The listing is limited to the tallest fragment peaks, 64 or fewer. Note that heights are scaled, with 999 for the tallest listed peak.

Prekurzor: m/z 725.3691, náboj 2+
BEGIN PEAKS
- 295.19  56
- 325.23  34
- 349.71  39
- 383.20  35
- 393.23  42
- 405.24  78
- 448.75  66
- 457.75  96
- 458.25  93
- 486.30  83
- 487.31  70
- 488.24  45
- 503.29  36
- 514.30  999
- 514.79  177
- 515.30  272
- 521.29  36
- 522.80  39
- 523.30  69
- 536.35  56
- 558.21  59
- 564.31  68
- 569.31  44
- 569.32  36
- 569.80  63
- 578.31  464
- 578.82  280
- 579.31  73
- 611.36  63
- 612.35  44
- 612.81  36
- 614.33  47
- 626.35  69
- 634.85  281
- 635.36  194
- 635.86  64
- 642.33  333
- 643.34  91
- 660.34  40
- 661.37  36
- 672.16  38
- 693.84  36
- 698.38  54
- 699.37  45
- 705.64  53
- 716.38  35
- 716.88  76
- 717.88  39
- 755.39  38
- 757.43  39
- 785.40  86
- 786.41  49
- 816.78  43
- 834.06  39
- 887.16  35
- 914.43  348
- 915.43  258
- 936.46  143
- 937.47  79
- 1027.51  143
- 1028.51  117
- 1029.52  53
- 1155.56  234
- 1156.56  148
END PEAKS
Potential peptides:
1) SRGNVPSSELQIY	99%
Modified residues: none
Monoisotopic mass: 1448.7260 Da
Intensity explained: 56%
Bond coverage: 8 of 12
Organism: Homo sapiens
Stretches of unproven order: S1-V5
Fragment assignments:
BEGIN PEAKS
- 295.19  56 "y2"
- 325.23  34 "?"
- 349.71  39 "?"
- 383.20  35 "?"
- 393.23  42 "?"
- 405.24  78 "y3-H2O"
- 448.75  66 "?"
- 457.75  96 "b9++"
- 458.25  93 "?"
- 486.30  83 "a5"
- 487.31  70 "?"
- 488.24  45 "?"
- 503.29  36 "?"
- 514.30  999 "b5"
- 514.79  177 "?"
- 515.30  272 "?"
- 521.29  36 "?"
- 522.80  39 "?"
- 523.30  69 "?"
- 536.35  56 "y4"
- 558.21  59 "?"
- 564.31  68 "?"
- 569.31  44 "?"
- 569.32  36 "?"
- 569.80  63 "?"
- 578.31  464 "b11++"
- 578.82  280 "?"
- 579.31  73 "?"
- 611.36  63 "b6"
- 612.35  44 "?"
- 612.81  36 "?"
- 614.33  47 "?"
- 626.35  69 "?"
- 634.85  281 "b12++"
- 635.36  194 "?"
- 635.86  64 "?"
- 642.33  333 "?"
- 643.34  91 "?"
- 660.34  40 "?"
- 661.37  36 "?"
- 672.16  38 "?"
- 693.84  36 "?"
- 698.38  54 "b7"
- 699.37  45 "?"
- 705.64  53 "?"
- 716.38  35 "prec-H2O++"
- 716.88  76 "?"
- 717.88  39 "?"
- 755.39  38 "?"
- 757.43  39 "a8"
- 785.40  86 "b8"
- 786.41  49 "b8 isotope"
- 816.78  43 "?"
- 834.06  39 "?"
- 887.16  35 "?"
- 914.43  348 "b9"
- 915.43  258 "b9 isotope"
- 936.46  143 "y8"
- 937.47  79 "y8 isotope"
- 1027.51  143 "b10"
- 1028.51  117 "b10 isotope"
- 1029.52  53 "?"
- 1155.56  234 "b11"
- 1156.56  148 "b11 isotope"
END PEAKS

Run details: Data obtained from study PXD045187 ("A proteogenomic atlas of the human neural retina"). The material is from Homo sapiens. Conditions of this sample: material: neural retina; clinical group: healthy (no visual impairment). The protease here was chymotrypsin. Acquisition instrument: timsTOF Pro 2. Fragment tolerance: 0.5 m/z.